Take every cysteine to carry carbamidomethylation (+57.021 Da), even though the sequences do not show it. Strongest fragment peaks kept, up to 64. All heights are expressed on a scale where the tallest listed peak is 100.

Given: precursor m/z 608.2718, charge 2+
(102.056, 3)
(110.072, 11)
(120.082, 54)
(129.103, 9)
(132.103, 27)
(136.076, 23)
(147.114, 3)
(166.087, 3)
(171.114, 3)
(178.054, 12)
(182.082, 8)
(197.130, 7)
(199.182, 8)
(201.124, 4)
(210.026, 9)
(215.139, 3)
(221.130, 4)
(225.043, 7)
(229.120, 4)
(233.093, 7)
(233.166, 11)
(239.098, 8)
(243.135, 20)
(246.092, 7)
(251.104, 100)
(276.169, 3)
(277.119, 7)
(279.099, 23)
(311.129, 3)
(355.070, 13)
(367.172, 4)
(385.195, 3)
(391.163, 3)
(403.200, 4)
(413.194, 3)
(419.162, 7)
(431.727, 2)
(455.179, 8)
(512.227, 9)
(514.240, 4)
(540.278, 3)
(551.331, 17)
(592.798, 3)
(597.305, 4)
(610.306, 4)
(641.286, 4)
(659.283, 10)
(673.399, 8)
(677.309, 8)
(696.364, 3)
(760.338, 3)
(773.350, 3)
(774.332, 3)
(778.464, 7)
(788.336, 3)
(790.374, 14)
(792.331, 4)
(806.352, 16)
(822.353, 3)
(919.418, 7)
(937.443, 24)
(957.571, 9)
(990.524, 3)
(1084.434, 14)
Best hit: DYFGAHTYEL
Reliability: possible, 60%
Not ruled out: anything else [possible, 40%]
Labelled peaks: 102.056 = Imm-E, 110.072 = Imm-H, 120.082 = Imm-F, 132.103 = y1, 136.076 = Imm-Y, 243.135 = y2-H2O, 251.104 = a2, 279.099 = b2, 367.172 = int(GAHT), 413.194 = int(FGAH), 774.332 = b7-H2O, 790.374 = y7, 792.331 = b7, 937.443 = y8, 1084.434 = b9

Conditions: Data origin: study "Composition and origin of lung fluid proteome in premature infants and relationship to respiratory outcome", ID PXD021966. Material from Homo sapiens was analysed. Global proteomics of tracheal aspirate and plasma from intubated extremely premature infants with lung injury, to find the composition and origin of lung fluid proteins and candidate biomarkers of later respiratory outcome. This deposit contains tracheal aspirate and plasma runs from different infants. The sample: material: tracheal aspirate; clinical group: intubated premature infant with lung injury. Digested with trypsin. Precursors were fragmented using HCD; instrument: Q Exactive.